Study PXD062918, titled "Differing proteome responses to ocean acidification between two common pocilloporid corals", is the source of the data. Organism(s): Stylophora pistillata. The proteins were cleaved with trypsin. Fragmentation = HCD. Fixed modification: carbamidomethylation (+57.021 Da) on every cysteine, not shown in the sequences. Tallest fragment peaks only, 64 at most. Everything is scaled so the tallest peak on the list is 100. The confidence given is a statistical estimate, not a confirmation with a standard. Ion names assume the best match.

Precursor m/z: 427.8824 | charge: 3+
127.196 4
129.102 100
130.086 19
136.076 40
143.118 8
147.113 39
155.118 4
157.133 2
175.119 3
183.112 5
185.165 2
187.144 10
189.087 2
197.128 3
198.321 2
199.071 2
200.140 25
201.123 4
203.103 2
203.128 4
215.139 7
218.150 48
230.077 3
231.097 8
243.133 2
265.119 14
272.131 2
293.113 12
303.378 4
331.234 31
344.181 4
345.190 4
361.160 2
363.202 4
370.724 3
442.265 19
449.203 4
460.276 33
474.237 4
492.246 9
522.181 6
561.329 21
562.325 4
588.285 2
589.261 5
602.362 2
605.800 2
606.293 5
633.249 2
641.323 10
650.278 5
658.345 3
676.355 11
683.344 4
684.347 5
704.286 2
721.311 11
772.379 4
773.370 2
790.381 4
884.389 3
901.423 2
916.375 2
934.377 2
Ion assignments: 147.113 y1 +K; 218.150 y2 +A; 331.234 y3 +I; 460.276 y4 +E; 561.329 y5 +T; 676.355 y6 +D; 605.800 y10^2; 200.140 b2 +AK; 363.202 b3 +Y; 492.246 b4 +E; 606.293 b5 +N; 721.311 b6 +D; 361.160 b6^2; 129.102 y1-H2O; 130.086 y1-NH3; 201.123 y2-NH3; 442.265 y4-H2O; 658.345 y6-H2O; 772.379 y7-H2O; 773.370 y7-NH3; 901.423 y8-H2O; 183.112 b2-NH3; 345.190 b3-H2O; 474.237 b4-H2O; 588.285 b5-H2O; 589.261 b5-NH3; 704.286 b6-NH3; 934.377 b8-NH3; 641.323 prec^2; 203.103 internal TE-CO; 215.139 internal EI-CO; 230.077 internal ND; 231.097 internal TE; 243.133 internal EI; 265.119 internal YE-CO; 293.113 internal YE; 344.181 internal TEI; 522.181 internal YEND; 136.076 Imm-Y
Likeliest peptide: AKYENDTEIAK
Estimated probability: 99%
PTMs: none; Formula: C55H88N14O21; Precursor mass error: +0.4 ppm; Share of listed intensity explained: 85%; Source protein: Flotillin-1 (Flo-1, A0A2B4SGY9); Residues: 203-213